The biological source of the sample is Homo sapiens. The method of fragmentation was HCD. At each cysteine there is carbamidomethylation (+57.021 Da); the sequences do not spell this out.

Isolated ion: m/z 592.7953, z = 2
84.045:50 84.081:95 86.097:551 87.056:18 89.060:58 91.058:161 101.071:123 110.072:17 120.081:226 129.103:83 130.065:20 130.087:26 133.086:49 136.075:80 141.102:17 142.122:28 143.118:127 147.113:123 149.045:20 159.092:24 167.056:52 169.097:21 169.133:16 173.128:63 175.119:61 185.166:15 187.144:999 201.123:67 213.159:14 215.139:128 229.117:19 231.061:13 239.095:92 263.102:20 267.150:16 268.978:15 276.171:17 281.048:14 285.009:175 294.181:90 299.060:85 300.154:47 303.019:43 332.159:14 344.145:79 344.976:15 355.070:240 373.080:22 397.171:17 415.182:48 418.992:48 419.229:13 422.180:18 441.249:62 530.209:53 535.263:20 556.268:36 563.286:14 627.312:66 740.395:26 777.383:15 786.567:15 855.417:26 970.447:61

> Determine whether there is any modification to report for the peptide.
Modifications to report: none.

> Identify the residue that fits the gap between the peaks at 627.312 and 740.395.
The observed gap, 113.083, agrees with the residue mass of leucine or isoleucine (L/I), 113.084.

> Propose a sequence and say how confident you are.
#1 TLDDLADFFK (almost certain, 99%)

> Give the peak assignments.
y1: 147.113
y2: 294.181
y3: 441.249
y4: 556.268
y5: 627.312
y6: 740.395
y7: 855.417
y8: 970.447
b2: 215.139
y1-H2O: 129.103
y1-NH3: 130.087
y2-H2O: 276.171
a2: 187.144
internal LD-CO: 201.123
internal LD: 229.117
internal DD: 231.061
internal DF: 263.102
internal DLA: 300.154
internal LDD: 344.145
internal DDLA: 415.182
imm. K-NH3: 84.081
imm. L/I: 86.097
imm. F: 120.081

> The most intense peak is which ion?
Identity of m/z 187.144: a2 - the first 2 residues (TL), charge 1+, minus CO.

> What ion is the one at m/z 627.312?
m/z 627.312 corresponds to y5, i.e. the last 5 residues (ADFFK), charge 1+.

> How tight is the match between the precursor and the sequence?
Theoretical m/z = 592.7953, thus error = 0.0 ppm.

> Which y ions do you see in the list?
y1, y2, y3, y4, y5, y6, y7 and y8.